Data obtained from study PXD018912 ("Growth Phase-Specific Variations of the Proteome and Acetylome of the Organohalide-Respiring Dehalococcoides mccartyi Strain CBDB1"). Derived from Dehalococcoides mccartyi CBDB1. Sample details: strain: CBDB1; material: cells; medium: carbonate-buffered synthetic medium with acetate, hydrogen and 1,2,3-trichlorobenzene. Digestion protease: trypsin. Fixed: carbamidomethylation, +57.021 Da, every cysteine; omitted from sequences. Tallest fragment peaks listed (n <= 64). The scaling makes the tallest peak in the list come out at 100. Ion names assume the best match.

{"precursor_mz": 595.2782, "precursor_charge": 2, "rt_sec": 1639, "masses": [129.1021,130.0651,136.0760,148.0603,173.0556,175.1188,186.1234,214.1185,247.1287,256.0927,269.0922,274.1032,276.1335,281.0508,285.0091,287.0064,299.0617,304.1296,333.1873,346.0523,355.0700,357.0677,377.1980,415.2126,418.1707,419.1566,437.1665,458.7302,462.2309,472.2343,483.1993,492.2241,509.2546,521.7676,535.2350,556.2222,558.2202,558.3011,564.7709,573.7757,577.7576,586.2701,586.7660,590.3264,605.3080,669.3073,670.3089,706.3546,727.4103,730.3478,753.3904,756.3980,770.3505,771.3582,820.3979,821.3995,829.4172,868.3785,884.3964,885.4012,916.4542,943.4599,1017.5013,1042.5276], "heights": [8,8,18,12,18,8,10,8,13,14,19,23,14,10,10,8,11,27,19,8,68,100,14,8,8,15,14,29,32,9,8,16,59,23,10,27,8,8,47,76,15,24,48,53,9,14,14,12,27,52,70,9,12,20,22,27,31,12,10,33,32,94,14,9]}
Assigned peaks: [(136.0760, "Y immonium"), (173.0556, "b1"), (175.1188, "y1"), (256.0927, "b2-H2O"), (274.1032, "b2"), (333.1873, "y3"), (377.1980, "y6²⁺"), (419.1566, "b3-H2O"), (437.1665, "b3"), (458.7302, "y7²⁺"), (462.2309, "y4"), (509.2546, "y8²⁺"), (586.2701, "precursor-H2O²⁺"), (586.7660, "precursor-NH3²⁺"), (590.3264, "y5"), (753.3904, "y6"), (916.4542, "y7"), (1017.5013, "y8")]
Putative peptide: (carb)-ETYYKETGR, probability 85%
Modifications: carbamylation on the N-terminus; Precursor mass error: +0.6 ppm; Intensity explained: 34%; Cleavages seen: 7 of 8; Source protein: IMP dehydrogenase family protein (cbdbA329, A0A916KLT5); Location: 244-252